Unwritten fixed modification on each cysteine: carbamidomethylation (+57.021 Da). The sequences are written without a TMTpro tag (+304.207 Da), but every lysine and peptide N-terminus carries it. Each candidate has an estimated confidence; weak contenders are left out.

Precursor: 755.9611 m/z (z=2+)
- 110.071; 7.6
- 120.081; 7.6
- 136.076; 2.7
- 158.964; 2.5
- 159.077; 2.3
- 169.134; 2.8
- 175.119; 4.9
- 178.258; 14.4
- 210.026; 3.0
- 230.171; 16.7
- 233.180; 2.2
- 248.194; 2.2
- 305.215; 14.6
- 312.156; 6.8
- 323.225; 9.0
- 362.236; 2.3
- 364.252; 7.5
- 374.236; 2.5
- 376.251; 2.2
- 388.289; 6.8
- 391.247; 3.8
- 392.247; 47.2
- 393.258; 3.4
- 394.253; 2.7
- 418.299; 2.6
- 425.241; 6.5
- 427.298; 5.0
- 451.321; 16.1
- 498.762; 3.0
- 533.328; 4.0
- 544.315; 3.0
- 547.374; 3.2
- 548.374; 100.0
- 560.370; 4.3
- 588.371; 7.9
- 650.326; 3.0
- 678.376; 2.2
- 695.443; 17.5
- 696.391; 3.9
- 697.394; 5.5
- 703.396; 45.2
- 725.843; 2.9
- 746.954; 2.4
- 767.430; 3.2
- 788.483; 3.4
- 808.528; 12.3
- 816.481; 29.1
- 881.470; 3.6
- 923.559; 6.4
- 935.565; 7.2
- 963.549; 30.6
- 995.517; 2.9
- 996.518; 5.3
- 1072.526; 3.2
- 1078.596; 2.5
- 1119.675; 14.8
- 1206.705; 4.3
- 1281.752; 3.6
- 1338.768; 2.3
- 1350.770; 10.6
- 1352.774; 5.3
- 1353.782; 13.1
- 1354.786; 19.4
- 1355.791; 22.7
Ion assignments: 451.321: y1, 548.374: y2, 695.443: y3, 808.528: y4, 923.559: y5, 1119.675: y7, 392.247: b1, 588.371: b3, 703.396: b4, 816.481: b5, 963.549: b6, 364.252: a1, 560.370: a3, 788.483: a5, 746.954: precursor-H2O++, 312.156: internal-PVD, 425.241: internal-PVDL, 120.081: F immonium, 305.215: tag ion
ID: SPVDLFPK
Estimated confidence: secure, 99%
Runners-up: none
Calculated monoisotopic mass: 1509.9052 Da
Mass error: +1.6 ppm
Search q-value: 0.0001
Protein match: tRNA methyltransferase 10 homolog C (Trmt10c, Q3UFY8)
Location: 272-279
Protein's organism: Mus musculus
Measured neutral mass: 1509.908 Da
Order not shown by the fragments: P2-V3

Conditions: Source species: Mus musculus. Enzymatic digestion was performed using trypsin. These are HCD spectra acquired on Orbitrap Fusion Lumos.